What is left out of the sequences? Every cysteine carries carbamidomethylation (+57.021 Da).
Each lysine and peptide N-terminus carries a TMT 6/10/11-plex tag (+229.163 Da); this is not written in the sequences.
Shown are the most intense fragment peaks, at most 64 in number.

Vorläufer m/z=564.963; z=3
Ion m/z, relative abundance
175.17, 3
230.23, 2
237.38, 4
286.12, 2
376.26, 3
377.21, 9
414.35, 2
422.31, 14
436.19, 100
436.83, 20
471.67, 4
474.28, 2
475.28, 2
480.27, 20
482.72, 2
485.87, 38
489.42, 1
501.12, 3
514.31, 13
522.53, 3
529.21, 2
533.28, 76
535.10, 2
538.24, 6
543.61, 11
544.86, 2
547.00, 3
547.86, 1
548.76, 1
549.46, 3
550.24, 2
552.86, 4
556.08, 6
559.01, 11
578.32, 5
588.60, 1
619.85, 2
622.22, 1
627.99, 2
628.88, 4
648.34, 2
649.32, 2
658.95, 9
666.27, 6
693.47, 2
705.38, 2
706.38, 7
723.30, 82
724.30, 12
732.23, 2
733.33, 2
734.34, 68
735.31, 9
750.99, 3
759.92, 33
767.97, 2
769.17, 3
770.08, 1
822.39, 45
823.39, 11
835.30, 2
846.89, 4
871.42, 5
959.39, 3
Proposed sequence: FPPYHVGQTFDR (confidence 0.99)
Modified residues: only the fixed ones
Elemental formula: C77[13C]4H114N19[15N]O20
Calculated monoisotopic mass: 1691.8623 Da
Cleavages seen: 9 of 11
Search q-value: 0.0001
Protein: Y-box-binding protein 3 (YBX3, P16989)
Taxon: Homo sapiens
Neutral mass: 1691.867 Da
Order not fixed by the main ion series: P3-Y4, F10-D11
Interpreted peaks: y1 at 175.17; y4 at 538.24; y5 at 666.27; y6 at 723.30; y7 at 822.39; y8 at 959.39; y8(2+) at 480.27; y11(2+) at 658.95; b1 at 377.21; b2 at 474.28; b4 at 734.34; b5 at 871.42; b5(2+) at 436.19; b6(2+) at 485.87; b7(2+) at 514.31; b8(2+) at 578.32; b9(2+) at 628.88; b11(2+) at 759.92; y5-H2O at 648.34; prec-H2O(3+) at 559.01; y6 iso1 at 724.30; b4 iso1 at 735.31; y7 iso1 at 823.39

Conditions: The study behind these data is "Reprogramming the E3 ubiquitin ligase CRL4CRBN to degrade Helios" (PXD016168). Sample species: Homo sapiens. The sample: run type: fraction series; strain: Jurkat; material: cells; health: T-cell acute lymphoblastic leukemia cell line; time: 4 hours; tmt channels: vehicle (DMSO) x3, ALV1 1 µM, ALV2 1 µM; fraction: 6. Proteolysis was carried out with trypsin. Fragmentation was carried out by CID, with Orbitrap Fusion Lumos as the instrument. Low-resolution MS/MS; allow 0.5 m/z on fragment masses.